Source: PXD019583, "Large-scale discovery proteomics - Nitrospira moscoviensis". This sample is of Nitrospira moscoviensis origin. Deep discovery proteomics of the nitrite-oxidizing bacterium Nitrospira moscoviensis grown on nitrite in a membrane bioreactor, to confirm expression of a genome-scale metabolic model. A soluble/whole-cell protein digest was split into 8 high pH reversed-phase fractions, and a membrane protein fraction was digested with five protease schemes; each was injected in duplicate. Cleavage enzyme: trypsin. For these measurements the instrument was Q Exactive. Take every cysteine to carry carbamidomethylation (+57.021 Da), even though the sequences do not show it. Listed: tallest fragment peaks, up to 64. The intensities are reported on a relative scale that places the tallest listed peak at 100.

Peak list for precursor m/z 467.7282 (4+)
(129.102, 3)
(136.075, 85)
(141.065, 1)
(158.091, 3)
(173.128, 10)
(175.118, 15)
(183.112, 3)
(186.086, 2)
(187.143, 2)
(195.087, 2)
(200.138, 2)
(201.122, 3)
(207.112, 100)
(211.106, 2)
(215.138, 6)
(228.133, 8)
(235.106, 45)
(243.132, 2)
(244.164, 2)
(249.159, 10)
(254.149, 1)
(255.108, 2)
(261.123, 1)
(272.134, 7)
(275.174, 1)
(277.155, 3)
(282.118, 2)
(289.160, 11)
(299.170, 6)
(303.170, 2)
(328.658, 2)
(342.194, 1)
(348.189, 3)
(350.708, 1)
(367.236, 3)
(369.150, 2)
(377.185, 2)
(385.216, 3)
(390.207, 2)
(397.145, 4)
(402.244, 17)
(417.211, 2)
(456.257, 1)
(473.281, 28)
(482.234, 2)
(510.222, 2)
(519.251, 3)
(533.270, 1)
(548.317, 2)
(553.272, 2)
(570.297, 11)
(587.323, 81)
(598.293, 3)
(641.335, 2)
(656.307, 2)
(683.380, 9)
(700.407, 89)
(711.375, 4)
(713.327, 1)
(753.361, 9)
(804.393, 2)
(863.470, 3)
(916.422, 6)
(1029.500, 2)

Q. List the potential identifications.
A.
* LESLDSGHIYPHENTR - secure, 98%

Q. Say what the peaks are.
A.
  136.075 imm Y
  158.091 y1-NH3
  175.118 y1
  215.138 a2
  243.132 b2
  282.118 internal SGH
  328.658 y5^2+
  377.185 y6^2+
  390.207 y3
  397.145 internal DSGH
  519.251 y4
  656.307 y5
  713.327 y12^2+
  753.361 y6
  916.422 y7
  1029.500 y8
Likely interfering peptide: AYLNALNR, charge 2, m/z 467.76; its peaks: b2 235.106, y2 289.160, b3 348.189, y3 402.244, y4 473.281, b5 533.270, y5 587.323, y6 700.407, y7 863.470